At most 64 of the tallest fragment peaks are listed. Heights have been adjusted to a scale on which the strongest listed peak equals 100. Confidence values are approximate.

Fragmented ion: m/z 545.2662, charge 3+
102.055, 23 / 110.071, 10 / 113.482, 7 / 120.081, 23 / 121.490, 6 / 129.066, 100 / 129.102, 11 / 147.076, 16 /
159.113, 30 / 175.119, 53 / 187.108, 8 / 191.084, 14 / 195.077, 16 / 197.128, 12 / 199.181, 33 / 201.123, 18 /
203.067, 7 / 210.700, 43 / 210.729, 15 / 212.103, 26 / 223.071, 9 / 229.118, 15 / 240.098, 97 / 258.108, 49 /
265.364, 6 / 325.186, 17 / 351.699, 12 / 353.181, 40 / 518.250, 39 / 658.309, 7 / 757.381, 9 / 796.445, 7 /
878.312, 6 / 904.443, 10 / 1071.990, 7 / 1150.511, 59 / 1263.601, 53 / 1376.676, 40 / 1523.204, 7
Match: EQLLDSMDLERER (99%)
Calculated monoisotopic mass: 1632.7777 Da
Mass error: -0.6 ppm
Share of listed intensity explained: 52%
Protein match: Elongation factor 4 (lepA, P37949)
Protein positions: 48-60
Organism: Bacillus subtilis
Observed mass: 1632.777 Da
Order not fixed by the main ion series: E1-Q2, S6-D8, L9-E12
Peak labels: b2-H2O (240.10), y9 (1150.51), y1 (175.12), y10 (1263.60), b2 (258.11), y11 (1376.68), b3-H2O (353.18), y8^2+ (518.25), a1 (102.06), int LD-CO (201.12), int LD (229.12), y5^2+ (351.70), int DS (203.07)

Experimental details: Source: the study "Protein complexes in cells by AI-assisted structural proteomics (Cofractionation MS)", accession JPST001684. The analysed material came from Bacillus subtilis subsp. subtilis str. 168. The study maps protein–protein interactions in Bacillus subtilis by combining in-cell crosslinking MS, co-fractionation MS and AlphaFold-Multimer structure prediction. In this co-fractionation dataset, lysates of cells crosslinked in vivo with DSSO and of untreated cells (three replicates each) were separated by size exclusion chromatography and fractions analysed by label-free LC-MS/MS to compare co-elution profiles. Experimental condition: strain: 168. Peptides were generated by digestion with trypsin. The measurements were made on Q Exactive.